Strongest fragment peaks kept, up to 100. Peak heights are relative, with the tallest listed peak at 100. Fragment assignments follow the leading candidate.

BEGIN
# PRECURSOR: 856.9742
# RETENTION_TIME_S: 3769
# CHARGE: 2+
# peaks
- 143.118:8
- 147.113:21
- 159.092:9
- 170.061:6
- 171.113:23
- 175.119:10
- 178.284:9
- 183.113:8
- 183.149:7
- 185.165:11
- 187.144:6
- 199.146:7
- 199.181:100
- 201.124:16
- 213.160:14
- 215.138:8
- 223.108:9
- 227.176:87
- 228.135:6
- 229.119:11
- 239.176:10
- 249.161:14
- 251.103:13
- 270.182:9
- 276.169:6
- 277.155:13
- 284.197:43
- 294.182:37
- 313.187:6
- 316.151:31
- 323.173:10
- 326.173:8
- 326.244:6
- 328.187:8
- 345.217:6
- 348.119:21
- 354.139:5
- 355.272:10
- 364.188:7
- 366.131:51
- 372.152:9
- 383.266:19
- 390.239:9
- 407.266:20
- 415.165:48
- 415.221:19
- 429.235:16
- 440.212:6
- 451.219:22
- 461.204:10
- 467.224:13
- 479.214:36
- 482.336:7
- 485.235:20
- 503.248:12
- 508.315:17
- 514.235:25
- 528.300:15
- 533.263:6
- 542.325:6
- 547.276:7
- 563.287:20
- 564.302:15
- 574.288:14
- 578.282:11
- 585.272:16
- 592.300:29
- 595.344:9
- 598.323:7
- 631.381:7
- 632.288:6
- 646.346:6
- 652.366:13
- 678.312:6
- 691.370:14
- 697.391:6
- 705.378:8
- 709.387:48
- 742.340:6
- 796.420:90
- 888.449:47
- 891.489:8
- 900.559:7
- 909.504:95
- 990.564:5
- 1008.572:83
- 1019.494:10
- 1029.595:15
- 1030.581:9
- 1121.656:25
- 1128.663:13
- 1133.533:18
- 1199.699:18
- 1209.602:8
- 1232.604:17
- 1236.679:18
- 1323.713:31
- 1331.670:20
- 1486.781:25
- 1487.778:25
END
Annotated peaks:
147.113 → y1
294.182 → y2
407.266 → y3
508.315 → y4
595.344 → y5
652.366 → y6
709.387 → y7
796.420 → y8
909.504 → y9
1008.572 → y10
1121.656 → y11
1236.679 → y12
1323.713 → y13
1486.781 → y14
227.176 → b2
390.239 → b3
592.300 → b5
705.378 → b6
276.169 → y2-H2O
277.155 → y2-NH3
891.489 → y9-H2O
990.564 → y10-H2O
574.288 → b5-H2O
199.181 → a2
564.302 → a5
183.113 → int(LS-H2O)
185.165 → int(IV-CO)
187.144 → int(TL-CO)
201.124 → int(LS)
213.160 → int(IV)
215.138 → int(TL)
223.108 → int(YS-CO)
229.119 → int(N[+0.9840]I)
251.103 → int(YS)
316.151 → int(SN[+0.9840]I)
326.244 → int(IVL)
328.187 → int(N[+0.9840]IV)
348.119 → int(YSN[+0.9840]-H2O)
364.188 → int(LYS)
366.131 → int(YSN[+0.9840])
415.221 → int(SN[+0.9840]IV)
479.214 → int(LYSN[+0.9840])
1487.778 → y14 M+1
Shortlist:
#1 ILYSN[+0.9840]IVLSGGSTLFK (99%)
Modified residues: deamidation on N5
Elemental formula: C80H129N17O24
Theoretical neutral mass: 1711.9396 Da
Mass error: -3.4 ppm
Explained intensity: 61%
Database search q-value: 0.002

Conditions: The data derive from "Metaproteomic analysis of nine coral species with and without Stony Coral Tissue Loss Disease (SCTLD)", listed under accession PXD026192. Recorded for this sample: organism: Dichocoenia stokesii; material: coral nubbin (tissue with skeleton). The protein sample was treated with trypsin for digestion. MS/MS acquired on Orbitrap Fusion Lumos.